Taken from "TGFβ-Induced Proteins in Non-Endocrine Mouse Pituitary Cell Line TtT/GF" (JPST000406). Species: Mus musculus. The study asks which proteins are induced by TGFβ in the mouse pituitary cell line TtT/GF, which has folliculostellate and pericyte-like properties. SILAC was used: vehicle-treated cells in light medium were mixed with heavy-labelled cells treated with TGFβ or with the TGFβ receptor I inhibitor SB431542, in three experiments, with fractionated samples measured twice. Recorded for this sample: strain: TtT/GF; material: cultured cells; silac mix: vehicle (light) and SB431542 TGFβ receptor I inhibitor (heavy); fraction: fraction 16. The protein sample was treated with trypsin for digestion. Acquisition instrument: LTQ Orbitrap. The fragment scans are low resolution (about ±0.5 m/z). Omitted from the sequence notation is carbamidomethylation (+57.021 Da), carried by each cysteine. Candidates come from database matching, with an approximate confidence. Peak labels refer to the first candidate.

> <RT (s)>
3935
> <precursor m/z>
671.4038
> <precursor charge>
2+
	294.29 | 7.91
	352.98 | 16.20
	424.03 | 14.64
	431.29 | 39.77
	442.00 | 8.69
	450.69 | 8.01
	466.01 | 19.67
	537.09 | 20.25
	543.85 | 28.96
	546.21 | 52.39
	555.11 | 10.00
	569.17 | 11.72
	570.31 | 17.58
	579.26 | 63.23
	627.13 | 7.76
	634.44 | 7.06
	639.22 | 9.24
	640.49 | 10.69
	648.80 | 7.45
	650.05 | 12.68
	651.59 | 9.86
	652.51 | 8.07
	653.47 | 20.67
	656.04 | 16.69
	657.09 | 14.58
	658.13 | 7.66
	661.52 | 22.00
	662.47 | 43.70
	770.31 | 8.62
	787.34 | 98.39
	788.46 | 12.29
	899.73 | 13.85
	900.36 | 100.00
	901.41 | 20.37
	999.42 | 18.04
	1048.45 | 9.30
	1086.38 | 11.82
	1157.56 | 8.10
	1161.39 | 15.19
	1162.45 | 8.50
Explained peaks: 294.29 (y2) | 431.29 (y3) | 546.21 (y4) | 787.34 (y6) | 900.36 (y7) | 450.69 (y7++) | 999.42 (y8) | 1086.38 (y9) | 543.85 (y9++) | 1157.56 (y10) | 579.26 (y10++) | 442.00 (b5) | 555.11 (b6) | 1048.45 (b10) | 1161.39 (b11) | 770.31 (y6-NH3) | 424.03 (b5-H2O) | 537.09 (b6-H2O) | 662.47 (p-H2O++) | 788.46 (y6 iso1) | 901.41 (y7 iso1) | 1162.45 (b11 iso1)
Candidate: ALASVLLQDHIR(+6.02) - confident, 99%
PTMs: a heavy SILAC label on R12
Formula: C53[13C]6H102N18O17
Monoisotopic mass: 1340.7872 Da
Intensity explained: 72%
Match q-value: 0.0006
Species: Mus musculus
Residues whose order the peaks leave open: A1-L2, L7-Q8